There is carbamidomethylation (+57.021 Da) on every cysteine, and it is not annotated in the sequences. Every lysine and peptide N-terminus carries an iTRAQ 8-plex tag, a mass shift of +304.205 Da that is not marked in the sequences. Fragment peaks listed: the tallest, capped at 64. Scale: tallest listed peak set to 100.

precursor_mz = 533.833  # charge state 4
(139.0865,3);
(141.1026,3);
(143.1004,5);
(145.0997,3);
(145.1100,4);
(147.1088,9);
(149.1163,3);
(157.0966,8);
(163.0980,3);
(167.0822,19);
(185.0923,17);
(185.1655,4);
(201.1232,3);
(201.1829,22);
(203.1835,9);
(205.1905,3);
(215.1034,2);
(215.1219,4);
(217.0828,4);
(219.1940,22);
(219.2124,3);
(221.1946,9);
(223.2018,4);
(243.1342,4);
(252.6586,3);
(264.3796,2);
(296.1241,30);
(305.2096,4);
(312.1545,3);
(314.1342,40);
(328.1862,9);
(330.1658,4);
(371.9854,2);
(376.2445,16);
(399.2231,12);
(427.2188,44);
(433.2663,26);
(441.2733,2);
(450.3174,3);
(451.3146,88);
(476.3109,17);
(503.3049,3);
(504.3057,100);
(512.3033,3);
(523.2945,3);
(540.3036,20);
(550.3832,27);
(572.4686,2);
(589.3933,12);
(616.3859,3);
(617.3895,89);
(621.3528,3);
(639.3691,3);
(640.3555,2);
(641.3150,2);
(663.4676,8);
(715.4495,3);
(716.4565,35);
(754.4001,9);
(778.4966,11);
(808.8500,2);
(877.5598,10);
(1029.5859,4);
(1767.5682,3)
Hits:
- AGALVPSELIVDLVK [0.99]
Formula: C84[13C]14H170N22[15N]2O27
Calculated mass: 2131.3078 Da
Intensity explained: 79%
Bond coverage: 11 of 14
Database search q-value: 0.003
Observed mass: 2131.303 Da
Order not shown by the fragments: P6-E8
Peak identities: 157.0966 -> internal PS-CO; 167.0822 -> internal PS-H2O; 185.0923 -> internal PS; 215.1034 -> internal VD; 217.0828 -> internal SE; 243.1342 -> internal EL; 296.1241 -> internal PSE-H2O; 305.2096 -> tag ion; 312.1545 -> internal SEL-H2O; 314.1342 -> internal PSE; 328.1862 -> internal IVD; 330.1658 -> internal SEL; 376.2445 -> b1; 427.2188 -> internal PSEL; 433.2663 -> b2; 451.3146 -> y1; 476.3109 -> a3; 504.3057 -> b3; 540.3036 -> internal PSELI; 550.3832 -> y2; 589.3933 -> a4; 617.3895 -> b4; 639.3691 -> internal PSELIV; 663.4676 -> y3; 716.4565 -> b5; 778.4966 -> y4; 877.5598 -> y5; 1029.5859 -> b8

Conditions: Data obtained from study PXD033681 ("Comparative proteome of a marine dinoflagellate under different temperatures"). Organism(s): Prorocentrum donghaiense. The sample: material: cells; medium: K medium in filtered seawater (30 psu); itraq mix: 19, 22, 25 and 28 °C, two biological replicates each. enzyme=trypsin. Acquisition: HCD on Q Exactive.